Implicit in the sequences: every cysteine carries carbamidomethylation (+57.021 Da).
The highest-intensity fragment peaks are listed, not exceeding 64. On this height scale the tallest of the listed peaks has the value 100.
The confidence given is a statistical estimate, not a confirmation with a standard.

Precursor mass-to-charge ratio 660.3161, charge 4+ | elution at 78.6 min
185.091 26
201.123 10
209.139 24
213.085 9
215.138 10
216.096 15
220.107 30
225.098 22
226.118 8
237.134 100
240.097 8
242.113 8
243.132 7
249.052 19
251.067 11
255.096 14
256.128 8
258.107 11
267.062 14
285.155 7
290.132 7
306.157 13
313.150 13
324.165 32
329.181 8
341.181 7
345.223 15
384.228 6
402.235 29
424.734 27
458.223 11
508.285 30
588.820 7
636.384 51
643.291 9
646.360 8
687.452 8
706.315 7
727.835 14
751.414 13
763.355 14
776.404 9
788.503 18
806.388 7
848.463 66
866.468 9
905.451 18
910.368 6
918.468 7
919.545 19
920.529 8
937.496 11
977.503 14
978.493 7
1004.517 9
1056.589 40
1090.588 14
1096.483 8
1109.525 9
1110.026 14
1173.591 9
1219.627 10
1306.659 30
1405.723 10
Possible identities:
  [Acetyl]-HSPSGAVEECHVSELEPDKYAVR (prob. 0.90)
Formula: C112H172N32O40S
Backbone bonds with an ion: 11 of 22
Species: Homo sapiens
Precursor neutral mass: 2637.235 Da
Fragment ions:
848.463 y7+
636.384 y5+
324.165 int. HVS
1306.659 y11+
508.285 y4+
424.734 y7++
345.223 y3+
216.096 int. SGA
977.503 y8+
1090.588 y9+
306.157 int. HVS-H2O
313.150 int. PSGA
751.414 y6+
1219.627 y10+
1405.723 y12+
242.113 int. PSG
341.181 int. PDK
290.132 b6++

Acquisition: Taxonomy: Homo sapiens. Conditions of this sample: material: colon mucosa biopsy (sigmoid); clinical group: ulcerative colitis (non-inflamed tissue); method: nanoLC C18, Q Exactive Plus, positive DDA, label-free. The fragmentation method was HCD.